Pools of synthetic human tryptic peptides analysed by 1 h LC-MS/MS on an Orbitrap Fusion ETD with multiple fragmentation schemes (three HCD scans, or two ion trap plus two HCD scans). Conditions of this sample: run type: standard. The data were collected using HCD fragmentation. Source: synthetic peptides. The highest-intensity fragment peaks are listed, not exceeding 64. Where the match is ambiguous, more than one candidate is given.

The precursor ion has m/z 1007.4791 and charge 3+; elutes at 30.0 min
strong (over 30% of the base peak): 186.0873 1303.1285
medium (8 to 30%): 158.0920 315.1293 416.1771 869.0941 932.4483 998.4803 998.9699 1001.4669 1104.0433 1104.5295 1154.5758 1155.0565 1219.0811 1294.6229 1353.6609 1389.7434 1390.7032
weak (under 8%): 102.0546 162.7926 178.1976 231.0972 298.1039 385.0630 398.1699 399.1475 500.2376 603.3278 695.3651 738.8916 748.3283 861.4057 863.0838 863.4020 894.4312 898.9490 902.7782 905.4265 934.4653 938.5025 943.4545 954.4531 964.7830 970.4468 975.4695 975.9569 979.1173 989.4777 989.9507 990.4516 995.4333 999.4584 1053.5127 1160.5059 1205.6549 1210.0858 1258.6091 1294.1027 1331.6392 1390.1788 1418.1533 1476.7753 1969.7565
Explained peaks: 102.0546 -> immonium E, 158.0920 -> a2, 186.0873 -> b2, 231.0972 -> internal ET, 298.1039 -> b3-NH3, 315.1293 -> b3, 398.1699 -> b4-H2O, 399.1475 -> b4-NH3, 416.1771 -> b4, 500.2376 -> internal PTTAE, 603.3278 -> y11++, 695.3651 -> y13++, 738.8916 -> y14++, 938.5025 -> y8, 954.4531 -> y18++, 995.4333 -> b10-NH3, 1001.4669 -> parent-H2O+++, 1104.0433 -> y21++, 1154.5758 -> y22++, 1205.6549 -> y11, 1210.0858 -> y23-H2O++, 1219.0811 -> y23++, 1294.1027 -> y25-H2O++, 1294.6229 -> y25-NH3++, 1303.1285 -> y25++, 1353.6609 -> y26++, 1389.7434 -> y13, 1418.1533 -> y27++, 1476.7753 -> y14
Best hit: NAETPAETPTTAEAC[Carbamidomethyl]SPSPAVQTFSEAKK (confidence 90%)
Formula: C127H202N34O49S
Precursor error: +2.5 ppm
Explained intensity: 62%
Bond coverage: 11 of 28
Neutral mass: 3019.415 Da
Order taken from the database: N1-A2, P5-A6, P9-T11, A12-C15, P17-S18, P19-V21, Q22-K29